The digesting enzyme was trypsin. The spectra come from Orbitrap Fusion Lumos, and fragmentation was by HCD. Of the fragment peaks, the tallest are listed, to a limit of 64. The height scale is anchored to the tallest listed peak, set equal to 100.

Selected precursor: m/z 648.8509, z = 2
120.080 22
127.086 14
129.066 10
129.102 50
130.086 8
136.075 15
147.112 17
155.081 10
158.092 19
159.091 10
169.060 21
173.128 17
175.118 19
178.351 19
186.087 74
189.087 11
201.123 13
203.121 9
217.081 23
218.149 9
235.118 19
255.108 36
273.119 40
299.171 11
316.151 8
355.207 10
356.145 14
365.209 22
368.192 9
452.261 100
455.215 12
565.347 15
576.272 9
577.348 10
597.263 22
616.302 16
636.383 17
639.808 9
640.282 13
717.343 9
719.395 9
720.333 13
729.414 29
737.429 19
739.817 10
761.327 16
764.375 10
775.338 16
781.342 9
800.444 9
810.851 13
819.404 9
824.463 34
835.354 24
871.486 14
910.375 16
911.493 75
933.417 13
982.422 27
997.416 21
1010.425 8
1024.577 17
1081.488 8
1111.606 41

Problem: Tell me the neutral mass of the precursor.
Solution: 1295.687 Da, from (m/z − 1.00728) × 2.

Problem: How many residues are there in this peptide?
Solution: 13 residues in total.

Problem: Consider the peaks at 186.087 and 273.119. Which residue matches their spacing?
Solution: It works out to 87.032, which fits serine (S) (residue mass 87.032).

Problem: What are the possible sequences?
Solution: GQSLSSTALPHAK, probability 99%

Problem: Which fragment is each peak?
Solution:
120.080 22 ?
127.086 14 ?
129.066 10 ?
129.102 50 y1-H2O
130.086 8 y1-NH3
136.075 15 ?
147.112 17 y1
155.081 10 ?
158.092 19 a2
159.091 10 ?
169.060 21 b2-NH3
173.128 17 ?
175.118 19 ?
178.351 19 ?
186.087 74 b2
189.087 11 int ST
201.123 13 y2-NH3
203.121 9 ?
217.081 23 ?
218.149 9 y2
235.118 19 int PH
255.108 36 b3-H2O
273.119 40 b3
299.171 11 ?
316.151 8 ?
355.207 10 y3
356.145 14 ?
365.209 22 ?
368.192 9 b4-H2O
452.261 100 y4
455.215 12 ?
565.347 15 y5
576.272 9 ?
577.348 10 ?
597.263 22 ?
616.302 16 ?
636.383 17 y6
639.808 9 ?
640.282 13 ?
717.343 9 ?
719.395 9 ?
720.333 13 ?
729.414 29 ?
737.429 19 y7
739.817 10 ?
761.327 16 ?
764.375 10 ?
775.338 16 ?
781.342 9 ?
800.444 9 ?
810.851 13 ?
819.404 9 ?
824.463 34 y8
835.354 24 ?
871.486 14 ?
910.375 16 ?
911.493 75 y9
933.417 13 ?
982.422 27 ?
997.416 21 ?
1010.425 8 ?
1024.577 17 y10
1081.488 8 ?
1111.606 41 y11

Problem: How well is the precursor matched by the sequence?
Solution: A theoretical m/z of 648.8490 puts the error at +3.0 ppm.

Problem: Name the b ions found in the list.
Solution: b2 and b3.

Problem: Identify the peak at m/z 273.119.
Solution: Identity of m/z 273.119: b3 - the first 3 residues (GQS), charge 1+.